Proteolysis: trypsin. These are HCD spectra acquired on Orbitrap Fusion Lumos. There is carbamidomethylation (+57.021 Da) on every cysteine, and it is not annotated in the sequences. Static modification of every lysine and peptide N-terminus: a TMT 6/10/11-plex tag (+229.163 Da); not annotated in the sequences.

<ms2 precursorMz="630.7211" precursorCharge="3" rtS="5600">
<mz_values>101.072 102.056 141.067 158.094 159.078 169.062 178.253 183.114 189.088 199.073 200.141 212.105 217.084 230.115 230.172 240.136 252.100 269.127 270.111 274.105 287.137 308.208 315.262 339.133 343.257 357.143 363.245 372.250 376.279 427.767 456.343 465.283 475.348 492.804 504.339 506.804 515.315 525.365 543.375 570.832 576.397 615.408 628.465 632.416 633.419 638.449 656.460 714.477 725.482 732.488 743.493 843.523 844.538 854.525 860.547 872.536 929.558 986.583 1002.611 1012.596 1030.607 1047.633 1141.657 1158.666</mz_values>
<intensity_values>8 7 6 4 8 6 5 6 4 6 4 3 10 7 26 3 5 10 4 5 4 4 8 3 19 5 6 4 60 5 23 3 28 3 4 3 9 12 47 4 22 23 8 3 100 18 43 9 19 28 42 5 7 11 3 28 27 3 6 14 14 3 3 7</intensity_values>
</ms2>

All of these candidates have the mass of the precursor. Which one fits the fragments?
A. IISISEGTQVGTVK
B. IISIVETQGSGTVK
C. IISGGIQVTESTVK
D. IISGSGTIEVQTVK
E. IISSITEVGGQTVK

A (IISISEGTQVGTVK).

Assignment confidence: 99%
Peaks accounted for: 101.072 -> imm. Q, 102.056 -> imm. E, 141.067 -> int. GT-H2O, 159.078 -> int. GT, 189.088 -> int. SE-CO, 199.073 -> int. SE-H2O, 212.105 -> int. TQ-H2O, 217.084 -> int. SE, 230.115 -> int. TQ, 230.172 -> intact tag, 269.127 -> int. GTQ-H2O, 274.105 -> int. SEG, 287.137 -> int. GTQ, 308.208 -> y4-H2O++, 315.262 -> a1, 343.257 -> b1, 376.279 -> y1, 456.343 -> b2, 475.348 -> y2, 525.365 -> b3-H2O, 543.375 -> b3, 576.397 -> y3, 615.408 -> y4-H2O, 628.465 -> a4, 633.419 -> y4, 638.449 -> b4-H2O, 656.460 -> b4, 714.477 -> y5-H2O, 725.482 -> b5-H2O, 732.488 -> y5, 743.493 -> b5, 843.523 -> y6-NH3, 844.538 -> a6, 854.525 -> b6-H2O, 860.547 -> y6, 872.536 -> b6, 929.558 -> b7, 1002.611 -> a8, 1012.596 -> b8-H2O, 1030.607 -> b8, 1158.666 -> b9